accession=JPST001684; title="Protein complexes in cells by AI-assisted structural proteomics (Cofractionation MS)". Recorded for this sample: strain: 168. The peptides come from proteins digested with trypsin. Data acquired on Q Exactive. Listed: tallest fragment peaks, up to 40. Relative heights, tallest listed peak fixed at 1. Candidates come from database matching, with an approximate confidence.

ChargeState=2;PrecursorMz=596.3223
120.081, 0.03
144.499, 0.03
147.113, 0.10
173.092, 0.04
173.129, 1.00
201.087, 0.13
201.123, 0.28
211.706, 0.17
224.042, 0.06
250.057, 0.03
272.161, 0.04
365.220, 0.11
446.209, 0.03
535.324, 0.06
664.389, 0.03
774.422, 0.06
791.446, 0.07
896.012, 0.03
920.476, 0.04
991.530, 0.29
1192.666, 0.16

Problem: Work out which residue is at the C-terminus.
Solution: Lysine, written K.

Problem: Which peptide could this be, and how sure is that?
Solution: SIAEQQGIAFK
Estimated confidence: 0.99
Other possibilities: none found

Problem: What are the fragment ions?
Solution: Imm-F (120.081); y1 (147.113); internal-AE-28 (173.092); a2 (173.129); internal-AE (201.087); b2 (201.123); b3 (272.161); y3 (365.220); y5 (535.324); y7-17 (774.422); y7 (791.446); y8 (920.476); y9 (991.530)

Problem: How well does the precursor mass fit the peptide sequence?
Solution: The calculated m/z is 596.3220, so the error is +0.4 ppm.